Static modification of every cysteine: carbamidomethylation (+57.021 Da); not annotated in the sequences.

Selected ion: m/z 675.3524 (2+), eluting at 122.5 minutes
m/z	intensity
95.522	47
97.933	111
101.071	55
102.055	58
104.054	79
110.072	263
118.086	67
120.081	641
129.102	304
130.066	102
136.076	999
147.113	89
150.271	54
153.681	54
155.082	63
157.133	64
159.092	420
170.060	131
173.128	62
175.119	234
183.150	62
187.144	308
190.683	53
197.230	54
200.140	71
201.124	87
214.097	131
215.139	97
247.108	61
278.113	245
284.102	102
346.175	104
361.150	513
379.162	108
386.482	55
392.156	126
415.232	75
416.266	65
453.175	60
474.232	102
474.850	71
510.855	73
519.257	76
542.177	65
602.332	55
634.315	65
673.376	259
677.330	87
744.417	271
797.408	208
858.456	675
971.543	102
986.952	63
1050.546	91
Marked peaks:
y1 175.119
y3 416.266
y4 602.332
y5 673.376
y6 744.417
y7 858.456
y8 971.543
b2 278.113
b3 379.162
b6 677.330
b3-H2O 361.150
b4-H2O 474.232
int TI-CO 187.144
int TI 215.139
imm(Q) 101.071
imm(Y) 136.076
imm(W) 159.092
Putative peptide: [+43.0058]-AYTINAAWQLR 0.85
PTMs: carbamylation on the N-terminus
Theoretical neutral mass: 1348.6888 Da
Precursor neutral mass: 1348.690 Da
Stretches of unproven order: A1-Y2, Q9-L10

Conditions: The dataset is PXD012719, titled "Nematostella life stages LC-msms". Taxon: Nematostella vectensis. Proteins were proteolysed with trypsin. Acquired on Q Exactive with HCD.